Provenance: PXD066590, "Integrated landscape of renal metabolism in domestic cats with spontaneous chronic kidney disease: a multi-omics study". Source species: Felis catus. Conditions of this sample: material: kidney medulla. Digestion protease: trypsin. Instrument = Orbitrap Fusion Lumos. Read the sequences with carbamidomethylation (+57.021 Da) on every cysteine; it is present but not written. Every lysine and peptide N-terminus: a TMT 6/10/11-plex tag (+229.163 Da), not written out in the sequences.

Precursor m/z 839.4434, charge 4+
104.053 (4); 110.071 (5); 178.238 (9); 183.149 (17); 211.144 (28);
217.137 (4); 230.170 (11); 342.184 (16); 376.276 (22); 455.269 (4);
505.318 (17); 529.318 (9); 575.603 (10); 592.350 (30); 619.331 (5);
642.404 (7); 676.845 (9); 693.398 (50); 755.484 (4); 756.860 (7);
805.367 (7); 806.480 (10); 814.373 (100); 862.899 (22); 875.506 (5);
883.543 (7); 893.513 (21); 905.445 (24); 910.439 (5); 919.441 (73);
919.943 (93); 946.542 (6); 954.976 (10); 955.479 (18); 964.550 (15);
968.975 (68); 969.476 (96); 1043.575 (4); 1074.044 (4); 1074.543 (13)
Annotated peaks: 376.276 y1 | 505.318 y2 | 592.350 y3 | 693.398 y4 | 806.480 y5 | 893.513 y6 | 964.550 y7 | 529.318 b3 | 642.404 b4 | 755.484 b5 | 883.543 b6 | 1043.575 b7 | 619.331 b9++ | 676.845 b10++ | 756.860 b11++ | 814.373 b12++ | 862.899 b13++ | 919.441 b14++ | 968.975 b15++ | 1074.044 b17++ | 875.506 y6-H2O | 946.542 y7-H2O | 805.367 b12-H2O++ | 910.439 b14-H2O++ | 183.149 PL-CO internal | 211.144 PL internal | 342.184 PLM internal | 455.269 PLMI internal | 104.053 immonium M | 110.071 immonium H | 230.170 tag ion | 919.943 b14++ iso1 | 969.476 b15++ iso1
Candidate: DIAILQCHGDCDPLVPLMIASLTSEK [99%]
Formula: C140[13C]8H246N34[15N]2O45S3 | Monoisotopic mass: 3353.7439 Da | Error: +0.2 ppm | Intensity explained: 90% | Bonds covered: 20 of 25 | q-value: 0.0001 | From protein: Acyl-protein thioesterase 1 (PCBP3, A0ABI7Y4P1) | Residues: 287-312 | Neutral mass: 3353.744 Da | Stretches of unproven order: D1-A3, H8-G9, P16-L17, M18-I19